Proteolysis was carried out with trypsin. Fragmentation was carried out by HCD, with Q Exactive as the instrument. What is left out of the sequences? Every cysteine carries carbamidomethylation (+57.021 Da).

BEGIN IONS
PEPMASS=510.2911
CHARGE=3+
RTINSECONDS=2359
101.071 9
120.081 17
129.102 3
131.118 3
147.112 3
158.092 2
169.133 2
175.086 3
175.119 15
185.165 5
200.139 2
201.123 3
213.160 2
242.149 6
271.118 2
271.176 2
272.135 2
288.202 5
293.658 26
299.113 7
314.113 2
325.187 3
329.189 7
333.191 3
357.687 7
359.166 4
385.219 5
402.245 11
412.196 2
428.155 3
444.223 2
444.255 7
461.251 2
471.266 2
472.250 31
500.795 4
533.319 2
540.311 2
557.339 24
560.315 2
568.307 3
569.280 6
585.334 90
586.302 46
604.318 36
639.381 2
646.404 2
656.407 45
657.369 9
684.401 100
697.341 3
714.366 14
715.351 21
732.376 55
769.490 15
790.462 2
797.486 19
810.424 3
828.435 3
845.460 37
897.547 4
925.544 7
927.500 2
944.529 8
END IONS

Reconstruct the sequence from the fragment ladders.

Precursor: m/z 510.2911; charge: 3+; neutral mass: 1527.851 Da.

y ladder, read from the C-terminal end, beginning with water plus a proton (19.018):
y1 175.119: +156.101 = R
y2 288.202: +113.083 = L/I
y3 402.245: +114.043 = N
y ion 604.318: +202.073 = a gap that fits A + M, or D + S (order open)
y ion 732.376: +128.058 = Q
y ion 845.460: +113.084 = L/I
y ion 944.529: +99.069 = V
Whole peptide (MH+) minus the last y ion: 584.33 = residues not identified by this step

Here is the b series, read from the N-terminus and starting from a proton (1.007):
b2 272.135: +271.128 = a gap that fits D + R (order open)
b3 359.166: +87.031 = S
b4 472.250: +113.084 = L/I
b5 585.334: +113.084 = L/I
b6 684.401: +99.067 = V
b7 797.486: +113.085 = L/I
b8 925.544: +128.058 = Q

That gives [gap 271.128]SLLVLQ[gap 202.073]NLR; these steps do not settle the rest. L is written for L/I.

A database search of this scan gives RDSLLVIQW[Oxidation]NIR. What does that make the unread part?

271.128 = RD (calculated 271.128)
202.073 = W[Oxidation] (calculated 202.074)
The whole peptide comes to 1527.852 Da, against 1527.851 measured.

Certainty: 90%
Fragment annotation: 101.07 [Q immonium]; 158.09 [y1-17]; 175.12 [y1]; 185.17 [internal LV-28]; 201.12 [internal SL]; 213.16 [internal LV]; 242.15 [internal IQ]; 271.18 [y2-17]; 272.14 [b2]; 288.20 [y2]; 359.17 [b3]; 385.22 [y3-17]; 402.25 [y3]; 444.22 [internal IQW[Oxidation]]; 444.26 [a4]; 472.25 [b4]; 557.34 [a5]; 568.31 [b5-17]; 585.33 [b5]; 604.32 [y4]; 656.41 [a6]; 684.40 [b6]; 715.35 [y5-17]; 732.38 [y5]; 769.49 [a7]; 797.49 [b7]; 828.44 [y6-17]; 845.46 [y6]; 897.55 [a8]; 925.54 [b8]; 927.50 [y7-17]; 944.53 [y7]